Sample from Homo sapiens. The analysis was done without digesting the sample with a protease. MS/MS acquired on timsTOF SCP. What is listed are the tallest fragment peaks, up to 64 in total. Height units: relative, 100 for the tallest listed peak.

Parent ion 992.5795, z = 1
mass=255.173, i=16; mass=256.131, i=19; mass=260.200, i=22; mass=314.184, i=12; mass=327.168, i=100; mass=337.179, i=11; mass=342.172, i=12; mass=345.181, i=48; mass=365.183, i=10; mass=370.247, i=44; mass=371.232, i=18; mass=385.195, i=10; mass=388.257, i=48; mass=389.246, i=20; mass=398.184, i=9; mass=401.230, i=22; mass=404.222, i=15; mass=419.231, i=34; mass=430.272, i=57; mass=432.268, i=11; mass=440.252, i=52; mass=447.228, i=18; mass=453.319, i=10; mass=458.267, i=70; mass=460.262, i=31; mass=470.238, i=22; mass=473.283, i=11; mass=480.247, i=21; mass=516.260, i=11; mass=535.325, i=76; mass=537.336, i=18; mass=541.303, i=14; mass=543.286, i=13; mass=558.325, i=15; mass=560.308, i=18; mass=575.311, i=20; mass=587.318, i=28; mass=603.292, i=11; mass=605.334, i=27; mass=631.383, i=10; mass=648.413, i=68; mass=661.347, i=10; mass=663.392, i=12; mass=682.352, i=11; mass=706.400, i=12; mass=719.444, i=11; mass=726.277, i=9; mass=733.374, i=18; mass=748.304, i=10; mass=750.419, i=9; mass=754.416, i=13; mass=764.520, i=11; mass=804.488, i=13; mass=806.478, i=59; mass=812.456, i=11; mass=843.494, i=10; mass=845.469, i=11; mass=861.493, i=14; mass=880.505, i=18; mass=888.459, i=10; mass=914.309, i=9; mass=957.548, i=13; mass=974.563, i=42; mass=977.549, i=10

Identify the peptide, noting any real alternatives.
SVSALFQKI [99%]

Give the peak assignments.
327.168 [b4-H2O], 535.325 [y4], 458.267 [b5], 648.413 [y5], 806.478 [y7], 430.272 [a5], 440.252 [b5-H2O], 345.181 [b4], 388.257 [y3], 370.247 [y3-H2O], 974.563 [p-H2O], 419.231 [int. SALF], 460.262 [int. ALFQ], 587.318 [b6-H2O], 605.334 [b6], 260.200 [y2], 371.232 [int. VSAL], 733.374 [b7], 861.493 [b8], 719.444 [y6], 631.383 [y5-NH3], 843.494 [b8-H2O]

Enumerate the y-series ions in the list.
y2, y3, y4, y5, y6 and y7.

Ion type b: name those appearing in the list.
b4, b5, b6, b7 and b8.